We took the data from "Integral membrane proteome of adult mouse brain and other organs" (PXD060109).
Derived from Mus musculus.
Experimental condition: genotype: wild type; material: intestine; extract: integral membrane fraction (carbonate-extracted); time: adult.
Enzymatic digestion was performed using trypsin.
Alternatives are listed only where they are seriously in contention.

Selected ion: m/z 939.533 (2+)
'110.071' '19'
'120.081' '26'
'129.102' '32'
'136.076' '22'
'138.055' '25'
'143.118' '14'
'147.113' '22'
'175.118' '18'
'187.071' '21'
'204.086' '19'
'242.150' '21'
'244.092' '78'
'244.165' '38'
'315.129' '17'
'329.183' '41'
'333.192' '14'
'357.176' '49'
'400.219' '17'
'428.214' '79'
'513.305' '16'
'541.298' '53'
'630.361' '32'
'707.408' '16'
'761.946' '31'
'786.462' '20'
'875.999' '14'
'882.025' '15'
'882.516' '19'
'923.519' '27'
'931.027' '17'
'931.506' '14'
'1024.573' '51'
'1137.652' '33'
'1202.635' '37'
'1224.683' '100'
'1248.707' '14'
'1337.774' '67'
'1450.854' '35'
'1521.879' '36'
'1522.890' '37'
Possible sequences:
1. DAGIALLSITHRPSLWK | almost certain, 99%
Mods: none | Calculated monoisotopic mass: 1877.0523 Da | Cleavages seen: 14 of 16 | Source protein: ATP-binding cassette sub-family D member 1 (Abcd1, P48410) | Protein's organism: Mus musculus | Precursor neutral mass: 1877.051 Da | Stretches of unproven order: P13-L15
Fragment assignments: 147.113 = y1; 333.192 = y2; 630.361 = y5; 786.462 = y6; 923.519 = y7; 1024.573 = y8; 1137.652 = y9; 1224.683 = y10; 1337.774 = y11; 1450.854 = y12; 1521.879 = y13; 882.025 = y16^2+; 187.071 = b2; 244.092 = b3; 357.176 = b4; 428.214 = b5; 541.298 = b6; 1248.707 = b12; 129.102 = y1-H2O; 329.183 = a4; 400.219 = a5; 513.305 = a6; 931.027 = parent-NH3^2+; 242.150 = int(AGI); 110.071 = imm. H; 1522.890 = y13 M+1